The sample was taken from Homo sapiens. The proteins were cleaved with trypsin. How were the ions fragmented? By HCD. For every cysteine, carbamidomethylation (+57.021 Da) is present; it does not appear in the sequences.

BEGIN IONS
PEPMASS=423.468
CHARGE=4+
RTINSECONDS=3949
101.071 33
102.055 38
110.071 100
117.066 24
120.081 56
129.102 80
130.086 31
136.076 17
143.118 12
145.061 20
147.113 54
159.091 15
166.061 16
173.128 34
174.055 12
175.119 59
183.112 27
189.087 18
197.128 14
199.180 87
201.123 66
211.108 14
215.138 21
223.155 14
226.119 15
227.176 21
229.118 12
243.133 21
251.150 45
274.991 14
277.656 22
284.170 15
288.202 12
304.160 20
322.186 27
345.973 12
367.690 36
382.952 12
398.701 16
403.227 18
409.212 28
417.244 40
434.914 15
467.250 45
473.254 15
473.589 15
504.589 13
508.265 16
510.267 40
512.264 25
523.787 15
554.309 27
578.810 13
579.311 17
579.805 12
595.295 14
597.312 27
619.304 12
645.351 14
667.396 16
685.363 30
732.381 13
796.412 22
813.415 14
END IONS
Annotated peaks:
175.12,y1 +R
304.16,y2 +E
417.24,y3 +L
554.31,y4 +H
277.66,y4^2
667.40,y5 +L
467.25,y7^2 +HE
523.79,y8^2 +L
434.91,y10^3 +KQ
473.25,y11^3 +D
409.21,y13^4 +SE
145.06,b2 +GS
578.81,y9-18^2
579.31,y9-17^2
117.07,a2
101.07,immonium Q
102.06,immonium E
110.07,immonium H
473.59,y11^3 iso1
Proposed peptide: GSEDKQLHELHLER (prob. 0.99)
Mods: none
Formula: C71H115N23O25
Calculated monoisotopic mass: 1689.8434 Da
Intensity explained: 34%
From protein: Unconventional myosin-Ig (MYO1G, B0I1T2)
Species: Homo sapiens
Observed mass: 1689.843 Da